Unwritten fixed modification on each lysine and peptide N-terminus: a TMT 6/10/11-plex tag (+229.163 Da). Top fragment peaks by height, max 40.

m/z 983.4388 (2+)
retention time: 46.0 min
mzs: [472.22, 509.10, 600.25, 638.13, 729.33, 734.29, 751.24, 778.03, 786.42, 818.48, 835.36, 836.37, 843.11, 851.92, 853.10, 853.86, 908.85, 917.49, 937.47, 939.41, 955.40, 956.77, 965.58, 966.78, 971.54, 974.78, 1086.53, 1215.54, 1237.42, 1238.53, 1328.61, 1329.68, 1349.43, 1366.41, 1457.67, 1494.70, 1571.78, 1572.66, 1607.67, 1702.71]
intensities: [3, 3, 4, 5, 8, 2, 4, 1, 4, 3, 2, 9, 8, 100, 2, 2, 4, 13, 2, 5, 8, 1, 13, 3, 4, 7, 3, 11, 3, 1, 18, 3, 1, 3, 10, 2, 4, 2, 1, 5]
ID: ELQENQDEIENMMN
Confidence in the match: very strong
Mods: only the fixed ones; Chemical formula: C76[13C]4H129N20[15N]O32S2; Theoretical neutral mass: 1964.8658 Da; Precursor mass error: -1.4 ppm; Explained intensity: 33%; Backbone bonds with an ion: 10 of 13; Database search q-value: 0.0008; Specificity: one end was not made by the enzyme; Order not shown by the fragments: E1-L2, N5-Q6, M13-N14
Peak identities: 509.10 (y4) | 638.13 (y5) | 751.24 (y6) | 1237.42 (y10) | 1366.41 (y11) | 472.22 (b2) | 600.25 (b3) | 729.33 (b4) | 971.54 (b6) | 1086.53 (b7) | 1215.54 (b8) | 1328.61 (b9) | 1457.67 (b10) | 1571.78 (b11) | 1702.71 (b12) | 734.29 (y6-17) | 1349.43 (y11-17) | 1238.53 (y10 13C) | 1329.68 (b9 13C) | 1572.66 (b11 13C)

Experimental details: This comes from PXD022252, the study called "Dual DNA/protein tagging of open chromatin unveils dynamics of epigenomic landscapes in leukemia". The sample comes from Homo sapiens. The sample: material: nuclear lysate; extract: streptavidin enrichment of biotin-tagged chromatin proteins. Digest: trypsin. Measured on LTQ Orbitrap (CID). Fragment masses are of low resolution, good to about 0.5 m/z.